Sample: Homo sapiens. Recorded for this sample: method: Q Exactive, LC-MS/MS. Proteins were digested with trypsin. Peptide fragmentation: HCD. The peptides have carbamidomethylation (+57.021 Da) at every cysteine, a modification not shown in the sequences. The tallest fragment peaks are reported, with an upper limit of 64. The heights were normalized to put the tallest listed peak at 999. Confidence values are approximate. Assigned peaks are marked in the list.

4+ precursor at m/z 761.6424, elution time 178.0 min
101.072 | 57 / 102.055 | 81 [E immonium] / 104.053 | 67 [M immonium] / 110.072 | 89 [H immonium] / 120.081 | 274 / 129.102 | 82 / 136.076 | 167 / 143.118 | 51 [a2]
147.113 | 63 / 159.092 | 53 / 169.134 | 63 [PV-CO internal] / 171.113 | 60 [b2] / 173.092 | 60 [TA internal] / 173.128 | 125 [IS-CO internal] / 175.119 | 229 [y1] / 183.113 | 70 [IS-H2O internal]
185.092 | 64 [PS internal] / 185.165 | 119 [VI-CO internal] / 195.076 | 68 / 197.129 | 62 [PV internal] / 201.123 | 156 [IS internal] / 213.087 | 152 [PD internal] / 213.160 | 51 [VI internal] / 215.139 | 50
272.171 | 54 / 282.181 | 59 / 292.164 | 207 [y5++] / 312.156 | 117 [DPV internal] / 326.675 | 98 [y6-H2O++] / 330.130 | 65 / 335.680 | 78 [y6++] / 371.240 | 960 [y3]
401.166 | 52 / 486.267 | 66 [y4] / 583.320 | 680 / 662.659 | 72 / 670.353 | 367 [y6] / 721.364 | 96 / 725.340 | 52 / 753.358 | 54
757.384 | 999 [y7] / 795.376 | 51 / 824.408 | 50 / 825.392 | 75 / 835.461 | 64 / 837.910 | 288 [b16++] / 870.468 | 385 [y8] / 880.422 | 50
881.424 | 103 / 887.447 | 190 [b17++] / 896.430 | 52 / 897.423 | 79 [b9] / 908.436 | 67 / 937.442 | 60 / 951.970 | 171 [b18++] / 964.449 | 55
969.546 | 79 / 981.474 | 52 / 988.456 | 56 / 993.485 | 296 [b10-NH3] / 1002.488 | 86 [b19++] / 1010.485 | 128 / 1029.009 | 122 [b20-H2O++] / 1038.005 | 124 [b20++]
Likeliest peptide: IGPSEVENALMEHPAVVETAVISSPDPVR [0.99]
Modified residues: none | Calculated monoisotopic mass: 3042.5332 Da | Error: +2.4 ppm | Taxon: Homo sapiens | Observed mass: 3042.540 Da